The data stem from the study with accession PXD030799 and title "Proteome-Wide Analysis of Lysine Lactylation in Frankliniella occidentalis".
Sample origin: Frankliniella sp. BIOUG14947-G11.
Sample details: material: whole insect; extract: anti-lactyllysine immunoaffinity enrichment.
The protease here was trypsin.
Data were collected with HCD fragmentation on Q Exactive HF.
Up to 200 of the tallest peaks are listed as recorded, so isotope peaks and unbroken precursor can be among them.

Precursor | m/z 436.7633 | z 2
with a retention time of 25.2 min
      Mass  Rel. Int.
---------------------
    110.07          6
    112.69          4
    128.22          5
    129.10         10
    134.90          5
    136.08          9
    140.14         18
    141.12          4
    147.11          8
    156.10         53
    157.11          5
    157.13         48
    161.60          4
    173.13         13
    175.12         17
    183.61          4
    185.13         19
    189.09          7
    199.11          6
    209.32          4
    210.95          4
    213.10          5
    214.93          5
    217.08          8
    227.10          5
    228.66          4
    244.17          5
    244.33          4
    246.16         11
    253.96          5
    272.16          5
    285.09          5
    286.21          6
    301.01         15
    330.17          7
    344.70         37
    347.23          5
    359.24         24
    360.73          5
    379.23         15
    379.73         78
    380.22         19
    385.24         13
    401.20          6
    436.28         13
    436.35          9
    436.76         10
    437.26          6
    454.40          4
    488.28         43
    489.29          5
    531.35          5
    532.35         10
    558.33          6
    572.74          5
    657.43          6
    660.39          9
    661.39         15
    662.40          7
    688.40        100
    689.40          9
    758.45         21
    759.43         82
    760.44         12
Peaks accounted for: 175.12 y1 +R; 246.16 y2 +A; 359.24 y3 +L; 488.28 y4 +E; 688.40 y5 +K(+72.02); 344.70 y5++; 759.43 y6 +A; 380.22 y6++; 185.13 b2 +LA; 385.24 b3 +K(+72.02); 157.13 a2; 436.76 prec++; 244.17 internal-AK(+72.02)-CO; 272.16 internal-AK(+72.02); 330.17 internal-K(+72.02)E; 401.20 internal-AK(+72.02)E; 437.26 prec++ iso1; 489.29 y4 iso1; 689.40 y5 iso1; 760.44 y6 iso1
Best match: LAK(+72.02)ELAR
Certainty: highly likely
Other candidates: none
Mods: lactylation on K3
Mass error: -0.8 ppm
Intensity explained: 52%
Bonds covered: 6 of 6
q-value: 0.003
Precursor neutral mass: 871.512 Da
Stretches of unproven order: none